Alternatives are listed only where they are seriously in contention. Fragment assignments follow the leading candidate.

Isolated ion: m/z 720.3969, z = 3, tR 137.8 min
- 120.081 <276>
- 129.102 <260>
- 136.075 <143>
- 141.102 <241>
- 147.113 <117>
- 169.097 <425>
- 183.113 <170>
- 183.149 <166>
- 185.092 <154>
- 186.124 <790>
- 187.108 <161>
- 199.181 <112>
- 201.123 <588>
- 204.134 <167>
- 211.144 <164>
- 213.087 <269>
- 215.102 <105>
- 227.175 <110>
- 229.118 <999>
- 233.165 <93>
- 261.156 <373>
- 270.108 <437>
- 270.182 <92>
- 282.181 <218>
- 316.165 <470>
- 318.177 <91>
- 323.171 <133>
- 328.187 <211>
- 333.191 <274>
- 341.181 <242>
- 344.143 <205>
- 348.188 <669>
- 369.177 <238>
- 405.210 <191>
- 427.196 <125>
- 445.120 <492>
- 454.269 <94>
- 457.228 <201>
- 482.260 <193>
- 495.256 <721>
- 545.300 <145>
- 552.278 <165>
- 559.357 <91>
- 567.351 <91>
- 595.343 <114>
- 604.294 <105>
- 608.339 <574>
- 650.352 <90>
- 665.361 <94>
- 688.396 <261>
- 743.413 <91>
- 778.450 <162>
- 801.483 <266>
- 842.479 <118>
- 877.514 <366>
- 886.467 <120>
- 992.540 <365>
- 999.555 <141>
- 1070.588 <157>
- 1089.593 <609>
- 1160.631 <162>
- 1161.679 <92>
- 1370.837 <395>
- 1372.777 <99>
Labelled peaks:
y1 +K	147.113
y2 +G	204.134
y3 +G	261.156
y4 +S	348.188
y5 +F	495.256
y6 +L	608.339
y9 +GVL	877.514
y10 +D	992.540
y11 +P	1089.593
y11^2+	545.300
y12 +A	1160.631
y15^2+ +K(cam)PL	778.450
b2 +LD	229.118
b3 +V	328.187
b4 +E	457.228
b5 +F	604.294
b7 +K(cam)P	886.467
b8 +L	999.555
b9 +A	1070.588
y1-18	129.102
y2-18	186.124
y2-17	187.108
a2	201.123
int. AP-28	141.102
int. AP	169.097
int. PL-28	183.149
int. PD-28	185.092
int. LL-28	199.181
int. PL	211.144
int. PD	213.087
int. DV	215.102
int. LL	227.175
int. PDG	270.108
int. GVL	270.182
int. PLA	282.181
int. FK(cam)	333.191
int. DVE	344.143
int. PDGV	369.177
int. LFSG	405.210
int. PDGVL	482.260
int. PDGVLL	595.343
immonium F	120.081
First choice: LDVEFK(cam)PLAPDGVLLFSGGK (fair)
Neutral mass: 2158.169 Da

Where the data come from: Taxon: Homo sapiens. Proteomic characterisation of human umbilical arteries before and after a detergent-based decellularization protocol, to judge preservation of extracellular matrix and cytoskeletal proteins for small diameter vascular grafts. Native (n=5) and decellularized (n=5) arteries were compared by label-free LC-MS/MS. Sample conditions: material: umbilical artery; treatment: native (not decellularized). Protease used: trypsin. Instrument: LTQ; fragmentation: HCD.